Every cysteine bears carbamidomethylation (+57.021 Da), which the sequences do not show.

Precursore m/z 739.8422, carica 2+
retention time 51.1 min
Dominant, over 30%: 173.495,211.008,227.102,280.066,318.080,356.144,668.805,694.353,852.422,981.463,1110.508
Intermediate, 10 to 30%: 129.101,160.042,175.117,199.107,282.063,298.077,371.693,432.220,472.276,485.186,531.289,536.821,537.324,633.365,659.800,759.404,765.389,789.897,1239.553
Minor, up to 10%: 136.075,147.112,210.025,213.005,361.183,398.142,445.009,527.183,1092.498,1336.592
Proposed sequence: AAPEEESAYVAGER
Chance of being right: 99%
PTMs: none
Molecular formula: C62H95N17O25
Calculated monoisotopic mass: 1477.6685 Da
Precursor error: +0.9 ppm
Share of listed intensity explained: 56%
Cleavages seen: 11 of 13
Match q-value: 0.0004
Protein: NSFL1 cofactor p47 (Nsfl1c, Q9CZ44)
Protein positions: 159-172
Neutral mass: 1477.670 Da
Cleavage: one end was not made by the enzyme
Residues the ladder does not order: G12-E13
Matched peaks: 175.117 is y1, 361.183 is y3, 432.220 is y4, 531.289 is y5, 694.353 is y6, 765.389 is y7, 852.422 is y8, 981.463 is y9, 1110.508 is y10, 1239.553 is y11, 1336.592 is y12, 668.805 is y12++, 1092.498 is y10-H2O, 659.800 is y12-H2O++, 199.107 is internal PE-CO, 227.102 is internal PE, 356.144 is internal PEE, 485.186 is internal PEEE, 136.075 is imm(Y)

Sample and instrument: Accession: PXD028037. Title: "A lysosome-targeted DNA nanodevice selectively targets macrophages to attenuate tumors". Sample origin: Mus musculus. The protein sample was treated with trypsin for digestion. Acquired on Orbitrap Fusion Lumos with HCD.